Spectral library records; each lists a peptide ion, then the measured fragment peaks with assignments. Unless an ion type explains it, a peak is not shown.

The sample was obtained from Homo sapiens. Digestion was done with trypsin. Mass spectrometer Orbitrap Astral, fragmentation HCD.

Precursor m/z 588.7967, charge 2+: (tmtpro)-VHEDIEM
• 110.071(101) = immonium H
• 150.058(16) = y(1)
• 245.076(16) = int(ED)
• 261.089(64) = y(2)-H2O
• 305.216(23) = intact tag
• 358.163(13) = int(EDI)
• 364.126(33) = int(HED-H2O)
• 376.290(22) = a(1)
• 382.137(57) = int(HED)
• 384.203(13) = b(4)-H2O(2+)
• 393.208(1000) = b(4)(2+)
• 404.282(216) = b(1)
• 449.752(22) = b(5)(2+)
• 513.351(14) = a(2)
• 541.340(75) = b(2)
• 670.379(43) = b(3)
• 785.414(109) = b(4)
Probability: 0.98